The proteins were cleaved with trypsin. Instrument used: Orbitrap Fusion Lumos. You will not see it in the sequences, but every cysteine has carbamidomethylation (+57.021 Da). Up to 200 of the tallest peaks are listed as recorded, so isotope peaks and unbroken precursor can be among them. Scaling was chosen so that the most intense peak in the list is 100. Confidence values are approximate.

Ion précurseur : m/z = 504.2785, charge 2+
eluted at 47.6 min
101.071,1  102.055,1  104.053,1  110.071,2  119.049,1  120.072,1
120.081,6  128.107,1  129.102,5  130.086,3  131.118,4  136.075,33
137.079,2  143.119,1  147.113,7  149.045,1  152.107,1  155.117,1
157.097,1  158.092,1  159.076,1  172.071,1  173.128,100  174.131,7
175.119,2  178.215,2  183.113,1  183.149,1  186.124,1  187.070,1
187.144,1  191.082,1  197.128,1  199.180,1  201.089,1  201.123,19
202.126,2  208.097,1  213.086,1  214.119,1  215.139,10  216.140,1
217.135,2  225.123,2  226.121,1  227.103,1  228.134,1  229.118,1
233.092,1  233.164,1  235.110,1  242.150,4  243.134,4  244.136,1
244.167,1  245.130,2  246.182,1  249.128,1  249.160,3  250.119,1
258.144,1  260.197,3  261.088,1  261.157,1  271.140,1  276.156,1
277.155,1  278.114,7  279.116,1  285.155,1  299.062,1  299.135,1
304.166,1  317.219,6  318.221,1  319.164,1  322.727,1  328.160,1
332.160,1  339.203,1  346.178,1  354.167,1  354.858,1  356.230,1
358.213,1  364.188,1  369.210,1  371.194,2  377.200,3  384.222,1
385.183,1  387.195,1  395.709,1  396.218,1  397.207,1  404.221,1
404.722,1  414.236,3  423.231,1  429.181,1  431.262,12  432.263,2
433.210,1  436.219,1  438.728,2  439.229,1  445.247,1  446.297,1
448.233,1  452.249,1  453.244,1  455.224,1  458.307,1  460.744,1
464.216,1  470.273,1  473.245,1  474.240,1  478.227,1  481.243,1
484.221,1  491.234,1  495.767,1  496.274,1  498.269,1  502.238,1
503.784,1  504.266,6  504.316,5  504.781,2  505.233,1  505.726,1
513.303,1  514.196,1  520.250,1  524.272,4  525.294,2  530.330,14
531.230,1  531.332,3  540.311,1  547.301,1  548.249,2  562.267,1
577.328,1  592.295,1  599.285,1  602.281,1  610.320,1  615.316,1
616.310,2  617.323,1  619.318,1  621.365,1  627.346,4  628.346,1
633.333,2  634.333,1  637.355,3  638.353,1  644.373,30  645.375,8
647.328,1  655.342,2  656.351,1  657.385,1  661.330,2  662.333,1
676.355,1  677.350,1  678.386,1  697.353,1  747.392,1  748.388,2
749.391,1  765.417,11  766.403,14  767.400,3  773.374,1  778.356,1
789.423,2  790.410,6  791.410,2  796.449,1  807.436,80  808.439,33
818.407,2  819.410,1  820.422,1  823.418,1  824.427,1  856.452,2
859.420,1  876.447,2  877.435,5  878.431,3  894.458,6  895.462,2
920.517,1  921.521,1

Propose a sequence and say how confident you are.
SLYNVNGLK
Chance of being right: 99%
Other possibilities: none in contention

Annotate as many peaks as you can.
y1 (147.113); y2 (260.197); y3 (317.219); y4 (431.262); y5 (530.330); y6 (644.373); y7 (807.436); y7²⁺ (404.221); y8 (920.517); b2 (201.123); b3 (364.188); b4 (478.227); y1-H2O (129.102); y1-NH3 (130.086); y4-NH3 (414.236); y5-NH3 (513.303); y6-NH3 (627.346); y7-NH3 (790.410); y7-NH3²⁺ (395.709); y8-NH3²⁺ (452.249); b2-H2O (183.113); b3-H2O (346.178); a2 (173.128); precursor-NH3²⁺ (495.767); NG internal (172.071); NV-CO internal (186.124); NV internal (214.119); LY-CO internal (249.160); YN-CO internal (250.119); VNG internal (271.140); LY internal (277.155); YN internal (278.114); NGL internal (285.155); NVN internal (328.160); VNGL internal (384.222); NVNG internal (385.183); immonium Y (136.075); immonium Y 13C (137.079); a2 13C (174.131); b2 13C (202.126); YN internal 13C (279.116); y3 13C (318.221); y7²⁺ 13C (404.722); y4 13C (432.263); precursor-NH3²⁺ 13C (496.274); y5 13C (531.332); y6-NH3 13C (628.346); y6 13C (645.375); y7-NH3 13C (791.410); y7 13C (808.439); y8 13C (921.521)

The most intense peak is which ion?
m/z 173.128 is a2: the first 2 residues (SL), charge 1+, minus CO.

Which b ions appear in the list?
b2, b3 and b4.

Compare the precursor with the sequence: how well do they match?
The calculated m/z equals 504.2796; accordingly, the error equals -2.3 ppm.